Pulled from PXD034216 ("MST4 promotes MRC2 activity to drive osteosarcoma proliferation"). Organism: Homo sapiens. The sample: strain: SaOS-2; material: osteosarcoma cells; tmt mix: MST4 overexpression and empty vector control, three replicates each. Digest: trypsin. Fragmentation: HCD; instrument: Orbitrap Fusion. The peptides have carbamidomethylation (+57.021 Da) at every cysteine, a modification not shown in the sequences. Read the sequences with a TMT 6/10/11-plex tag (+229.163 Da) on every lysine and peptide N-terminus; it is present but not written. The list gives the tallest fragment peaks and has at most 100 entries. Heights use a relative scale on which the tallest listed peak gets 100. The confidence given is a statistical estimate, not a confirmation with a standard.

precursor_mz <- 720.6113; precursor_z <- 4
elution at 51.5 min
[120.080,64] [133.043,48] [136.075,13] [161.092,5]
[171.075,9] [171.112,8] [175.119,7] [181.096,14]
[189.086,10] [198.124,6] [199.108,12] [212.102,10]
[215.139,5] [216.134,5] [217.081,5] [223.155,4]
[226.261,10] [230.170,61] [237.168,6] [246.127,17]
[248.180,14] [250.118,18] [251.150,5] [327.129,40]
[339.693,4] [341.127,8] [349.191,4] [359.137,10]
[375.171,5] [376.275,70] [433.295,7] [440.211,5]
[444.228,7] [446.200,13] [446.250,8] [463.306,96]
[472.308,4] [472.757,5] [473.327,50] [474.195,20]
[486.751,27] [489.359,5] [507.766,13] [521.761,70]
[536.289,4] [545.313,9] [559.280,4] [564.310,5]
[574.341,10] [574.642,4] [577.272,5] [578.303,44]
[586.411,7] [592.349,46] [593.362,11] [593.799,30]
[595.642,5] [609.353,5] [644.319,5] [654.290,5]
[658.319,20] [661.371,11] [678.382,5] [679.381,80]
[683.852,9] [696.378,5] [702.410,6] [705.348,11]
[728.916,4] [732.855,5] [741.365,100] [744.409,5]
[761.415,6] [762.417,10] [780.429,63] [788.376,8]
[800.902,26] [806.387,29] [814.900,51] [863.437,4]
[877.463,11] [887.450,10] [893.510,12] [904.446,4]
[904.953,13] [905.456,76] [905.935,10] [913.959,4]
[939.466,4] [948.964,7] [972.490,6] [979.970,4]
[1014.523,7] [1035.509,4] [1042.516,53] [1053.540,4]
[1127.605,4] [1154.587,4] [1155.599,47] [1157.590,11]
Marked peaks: 120.080 -> imm. F; 133.043 -> imm. C(cam); 161.092 -> int. TS-CO; 171.075 -> int. TS-H2O; 171.112 -> int. PT-CO; 181.096 -> int. PT-H2O; 189.086 -> int. TS; 199.108 -> int. PT; 212.102 -> int. PN; 215.139 -> int. LT; 217.081 -> int. SE; 223.155 -> y2-H2O++; 230.170 -> tag ion; 251.150 -> int. HL; 327.129 -> int. PND; 341.127 -> int. PTC-H2O; 359.137 -> int. PTC; 375.171 -> int. TCL; 376.275 -> y1; 440.211 -> int. LPND; 463.306 -> y2; 474.195 -> int. PNDF; 521.761 -> b7++; 545.313 -> b3; 574.341 -> y3-H2O; 578.303 -> b8++; 592.349 -> y3; 661.371 -> y4-H2O; 679.381 -> y4; 683.852 -> b10++; 705.348 -> b4; 732.855 -> b11-NH3++; 741.365 -> b11++; 762.417 -> y5-H2O; 780.429 -> y5; 788.376 -> b5-H2O; 806.387 -> b5; 814.900 -> b12++; 877.463 -> a6; 887.450 -> b6-H2O; 893.510 -> y6; 904.953 -> b14-H2O++; 905.456 -> b6; 913.959 -> b14++; 1014.523 -> a7; 1042.516 -> b7; 1053.540 -> y7; 1127.605 -> a8; 1154.587 -> y8; 1155.599 -> b8
Best candidate: TDVCTVHLPNDFPTCLTSESK
Est. probability: 99%
Chemical formula: C118[13C]8H201N29[15N]2O41S2; Precursor mass error: -3.0 ppm; Bond coverage: 17 of 20; Protein: Protein SCAF11 (SCAF11, Q99590); Location: 539-559; Organism: Homo sapiens; Measured neutral mass: 2878.416 Da; Order taken from the database: T1-V3, P9-N10